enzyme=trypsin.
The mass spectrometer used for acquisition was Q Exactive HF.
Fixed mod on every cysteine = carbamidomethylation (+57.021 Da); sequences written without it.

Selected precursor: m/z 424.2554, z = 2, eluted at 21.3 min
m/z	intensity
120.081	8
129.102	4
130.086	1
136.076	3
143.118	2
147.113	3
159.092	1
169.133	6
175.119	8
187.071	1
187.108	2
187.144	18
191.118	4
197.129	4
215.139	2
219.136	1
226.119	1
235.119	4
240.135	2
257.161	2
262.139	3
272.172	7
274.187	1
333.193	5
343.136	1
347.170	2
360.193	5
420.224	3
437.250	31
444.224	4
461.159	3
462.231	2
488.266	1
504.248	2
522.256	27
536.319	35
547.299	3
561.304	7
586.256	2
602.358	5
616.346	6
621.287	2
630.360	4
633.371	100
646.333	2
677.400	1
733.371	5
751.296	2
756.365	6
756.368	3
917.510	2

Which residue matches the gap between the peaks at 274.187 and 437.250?
The match is tyrosine (Y): gap 163.063, residue mass 163.063.

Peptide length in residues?
7 residues.

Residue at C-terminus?
R, that is, arginine.

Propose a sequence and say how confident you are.
TLPVYVR
Match confidence: 99%

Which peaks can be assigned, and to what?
[(633.37, "y5"), (536.32, "y4"), (437.25, "y3"), (187.14, "a2"), (175.12, "y1"), (616.35, "y5-NH3"), (360.19, "int. PVY"), (197.13, "b2-H2O"), (136.08, "immonium Y"), (420.22, "y3-NH3"), (215.14, "b2"), (257.16, "y2-NH3"), (274.19, "y2")]

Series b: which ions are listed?
b2.

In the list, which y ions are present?
y1, y2, y3, y4 and y5.

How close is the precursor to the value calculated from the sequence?
Expected m/z 424.2554; deviation -0.1 ppm.